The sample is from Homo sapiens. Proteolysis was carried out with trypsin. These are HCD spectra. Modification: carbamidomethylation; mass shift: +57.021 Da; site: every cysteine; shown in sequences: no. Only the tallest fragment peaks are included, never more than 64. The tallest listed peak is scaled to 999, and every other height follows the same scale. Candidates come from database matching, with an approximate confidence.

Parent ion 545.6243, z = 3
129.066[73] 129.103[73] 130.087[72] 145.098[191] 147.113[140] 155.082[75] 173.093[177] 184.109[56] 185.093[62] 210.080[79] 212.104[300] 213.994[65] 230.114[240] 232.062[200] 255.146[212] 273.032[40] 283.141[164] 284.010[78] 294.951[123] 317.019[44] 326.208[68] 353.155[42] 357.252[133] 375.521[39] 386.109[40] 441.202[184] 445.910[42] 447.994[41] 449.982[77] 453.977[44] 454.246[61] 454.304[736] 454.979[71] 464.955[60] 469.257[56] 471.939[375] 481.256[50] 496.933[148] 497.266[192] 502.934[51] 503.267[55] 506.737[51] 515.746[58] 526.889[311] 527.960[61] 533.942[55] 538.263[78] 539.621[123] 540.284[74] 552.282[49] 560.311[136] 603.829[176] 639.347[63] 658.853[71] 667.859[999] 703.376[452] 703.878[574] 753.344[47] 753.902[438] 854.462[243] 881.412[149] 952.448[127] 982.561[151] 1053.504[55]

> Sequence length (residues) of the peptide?
Peptide length = 17 residues.

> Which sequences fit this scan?
GATAGASHKGDEVPPIK
Probability: 0.99
Next best: none

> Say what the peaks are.
m/z 129.07: b2
m/z 129.10: y1-H2O
m/z 130.09: y1-NH3
m/z 145.10: AT-CO internal
m/z 147.11: y1
m/z 155.08: AT-H2O internal
m/z 173.09: AT internal
m/z 212.10: b3-H2O
m/z 230.11: b3
m/z 283.14: b4-H2O
m/z 353.16: GASH internal
m/z 357.25: y3
m/z 441.20: DEVP internal
m/z 454.30: y4
m/z 469.26: y14+++
m/z 502.93: y15+++
m/z 503.27: y15+++ isotope
m/z 539.62: p-H2O+++
m/z 560.31: y10++
m/z 603.83: y11++
m/z 639.35: y12++
m/z 658.85: y13-H2O++
m/z 667.86: y13++
m/z 703.38: y14++
m/z 703.88: y14++ isotope
m/z 753.90: y15++
m/z 854.46: y8
m/z 982.56: y9